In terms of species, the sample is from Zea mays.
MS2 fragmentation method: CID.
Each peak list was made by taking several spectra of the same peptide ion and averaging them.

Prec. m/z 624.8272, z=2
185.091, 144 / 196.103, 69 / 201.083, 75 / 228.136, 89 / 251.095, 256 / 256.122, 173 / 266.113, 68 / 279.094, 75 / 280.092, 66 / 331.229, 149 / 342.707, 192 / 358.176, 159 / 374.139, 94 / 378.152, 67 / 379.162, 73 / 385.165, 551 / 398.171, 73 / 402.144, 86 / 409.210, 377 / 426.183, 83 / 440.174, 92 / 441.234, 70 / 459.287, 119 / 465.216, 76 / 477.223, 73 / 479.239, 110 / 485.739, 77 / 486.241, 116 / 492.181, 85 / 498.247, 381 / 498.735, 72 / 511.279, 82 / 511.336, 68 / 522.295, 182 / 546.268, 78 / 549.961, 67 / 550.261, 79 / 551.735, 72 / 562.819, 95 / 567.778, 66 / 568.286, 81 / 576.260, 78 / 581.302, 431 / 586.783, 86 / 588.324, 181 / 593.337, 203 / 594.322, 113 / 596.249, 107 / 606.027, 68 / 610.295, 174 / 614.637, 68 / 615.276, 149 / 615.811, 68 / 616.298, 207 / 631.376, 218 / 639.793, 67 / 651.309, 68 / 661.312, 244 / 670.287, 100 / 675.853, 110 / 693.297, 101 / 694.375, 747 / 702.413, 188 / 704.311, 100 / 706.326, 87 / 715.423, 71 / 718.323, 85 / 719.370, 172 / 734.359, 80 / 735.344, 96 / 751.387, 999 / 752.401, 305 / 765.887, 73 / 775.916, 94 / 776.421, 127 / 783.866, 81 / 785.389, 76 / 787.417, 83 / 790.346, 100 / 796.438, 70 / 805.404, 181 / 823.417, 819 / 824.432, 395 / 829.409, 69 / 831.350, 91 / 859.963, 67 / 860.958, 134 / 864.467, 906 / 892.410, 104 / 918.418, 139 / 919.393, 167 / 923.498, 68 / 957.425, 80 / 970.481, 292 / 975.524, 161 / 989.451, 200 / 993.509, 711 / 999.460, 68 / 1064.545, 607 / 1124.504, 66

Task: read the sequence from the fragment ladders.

The precursor ion (m/z 624.8272, charge 2+) has a neutral mass of 1247.640 Da.

Stepping through the y ions from the C-terminus, beginning from water plus a proton (19.018):
y? 331.229: +312.211 = a mass that would fit R + R
y? 459.287: +128.058 = Q
y? 588.324: +129.037 = E
y? 751.387: +163.063 = Y
y? 864.467: +113.080 = L/I
y? 993.509: +129.042 = E
y? 1064.545: +71.036 = A
MH+ minus the last y ion: 184.10 = a gap that fits A + L/I, or P + S (order open)

b ions, from the N-terminus, starting at a proton (1.007):
b2 185.091: +184.084 = a gap that fits P + S (order open)
b3 256.122: +71.031 = A
b4 385.165: +129.043 = E
b5 498.247: +113.082 = L/I
b6 661.312: +163.065 = Y
b7 790.346: +129.034 = E
b8 918.418: +128.072 = Q
b9 989.451: +71.033 = A
Difference between MH+ less water and the last b ion: 241.19 = a gap that fits K + L/I (order open)

Together the steps give <184.084>AELYEQA<241.19>, with each open stretch written as its mass. Any L could be I.

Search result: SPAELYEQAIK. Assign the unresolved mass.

184.084: SP, 184.085 by calculation
241.19: IK, 241.179 by calculation
Peptide mass: 1247.640 Da (calculated).

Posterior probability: 0.99
Identified fragments: 185.091 b2 | 256.122 b3 | 331.229 y3 | 385.165 b4 | 459.287 y4 | 477.223 internal-AELY | 498.247 b5 | 581.302 y10 2+ | 588.324 y5 | 615.811 precursor-H2O 2+ | 616.298 precursor-NH3 2+ | 661.312 b6 | 734.359 y6-NH3 | 751.387 y6 | 752.401 y6 13C | 790.346 b7 | 864.467 y7 | 918.418 b8 | 989.451 b9 | 993.509 y8 | 1064.545 y9